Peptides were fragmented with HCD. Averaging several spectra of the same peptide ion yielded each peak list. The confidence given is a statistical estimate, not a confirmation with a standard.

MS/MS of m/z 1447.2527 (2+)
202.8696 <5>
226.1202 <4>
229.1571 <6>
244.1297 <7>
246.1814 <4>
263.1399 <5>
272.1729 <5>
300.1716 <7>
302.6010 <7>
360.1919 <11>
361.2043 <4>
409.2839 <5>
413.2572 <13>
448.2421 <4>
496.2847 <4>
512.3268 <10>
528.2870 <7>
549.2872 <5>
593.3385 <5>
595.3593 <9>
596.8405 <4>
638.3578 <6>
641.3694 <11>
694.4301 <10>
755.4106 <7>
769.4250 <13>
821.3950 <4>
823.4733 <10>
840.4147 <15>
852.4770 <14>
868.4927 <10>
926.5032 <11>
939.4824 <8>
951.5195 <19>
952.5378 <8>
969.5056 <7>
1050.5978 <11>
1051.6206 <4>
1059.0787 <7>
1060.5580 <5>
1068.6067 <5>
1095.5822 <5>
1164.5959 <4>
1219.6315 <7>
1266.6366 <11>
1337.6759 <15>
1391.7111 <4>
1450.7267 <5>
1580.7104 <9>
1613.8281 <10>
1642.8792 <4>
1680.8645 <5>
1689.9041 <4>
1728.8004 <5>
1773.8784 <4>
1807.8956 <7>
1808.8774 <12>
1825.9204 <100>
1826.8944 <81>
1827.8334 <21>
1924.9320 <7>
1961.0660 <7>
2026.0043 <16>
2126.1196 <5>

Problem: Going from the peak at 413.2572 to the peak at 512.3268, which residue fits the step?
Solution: Delta = 99.0696; match: valine (V) (residue mass 99.0684).

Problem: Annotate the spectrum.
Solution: y17 1825.9204 | y17 isotope 1826.8944 | b8-H2O 951.5195 | y19 2026.0043 | y13 1337.6759 | y7 840.4147 | b6 769.4250 | b3 413.2572 | y17-NH3 1808.8774 | b5 641.3694 | y12 1266.6366 | b9-H2O 1050.5978 | b7 868.4927 | y15 1613.8281 | b4 512.3268 | b8-NH3 952.5378 | y8 939.4824 | y17-H2O 1807.8956 | y18 1924.9320 | LWVE internal 528.2870 | LW internal 300.1716 | y2-NH3 229.1571 | y10 1095.5822 | VY internal 263.1399 | LW-CO internal 272.1729 | y5 549.2872 | b9 1068.6067 | y14 1450.7267 | y4 448.2421 | y3 361.2043 | y2 246.1814

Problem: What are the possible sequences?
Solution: LLWVEQVTVPDYLAGNGVVYQTSDVK
ID confidence: 99%
Competing matches: -

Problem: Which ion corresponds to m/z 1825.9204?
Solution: At m/z 1825.9204 the ion is y17, which denotes the last 17 residues (PDYLAGNGVVYQTSDVK), charge 1+.